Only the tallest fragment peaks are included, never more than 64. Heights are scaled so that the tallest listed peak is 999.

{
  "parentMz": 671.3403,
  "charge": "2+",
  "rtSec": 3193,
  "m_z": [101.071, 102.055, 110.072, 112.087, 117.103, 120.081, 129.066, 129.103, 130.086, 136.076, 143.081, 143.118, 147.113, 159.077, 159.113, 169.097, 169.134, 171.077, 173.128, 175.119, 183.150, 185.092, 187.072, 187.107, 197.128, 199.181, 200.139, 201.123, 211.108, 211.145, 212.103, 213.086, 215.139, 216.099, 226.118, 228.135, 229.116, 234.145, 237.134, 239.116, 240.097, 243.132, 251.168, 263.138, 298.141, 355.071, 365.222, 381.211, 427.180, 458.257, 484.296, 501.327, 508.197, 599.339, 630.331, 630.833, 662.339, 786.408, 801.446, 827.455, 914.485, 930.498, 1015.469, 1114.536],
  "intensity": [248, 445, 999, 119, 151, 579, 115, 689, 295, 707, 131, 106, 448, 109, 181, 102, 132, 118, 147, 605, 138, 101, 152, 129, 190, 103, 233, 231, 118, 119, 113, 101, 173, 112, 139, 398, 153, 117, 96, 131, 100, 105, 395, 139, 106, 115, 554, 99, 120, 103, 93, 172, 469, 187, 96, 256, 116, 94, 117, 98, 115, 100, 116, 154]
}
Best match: VQVDEVYQSFK - good, 90%
Elemental formula: C61H92N14O20
Backbone bonds with an ion: 4 of 10
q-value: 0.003
Protein's organism: Drosophila melanogaster
Precursor neutral mass: 1340.666 Da
Fragment ions: y1 = 147.113; y3 = 381.211; y8 = 1015.469; y9 = 1114.536; b2 = 228.135; y1-H2O = 129.103; y1-NH3 = 130.086; b2-NH3 = 211.108; a2 = 200.139; immonium Q = 101.071; immonium E = 102.055; immonium F = 120.081; immonium Y = 136.076

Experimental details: Species: Drosophila melanogaster. Protease used: trypsin. Which instrument and fragmentation? Q Exactive and HCD.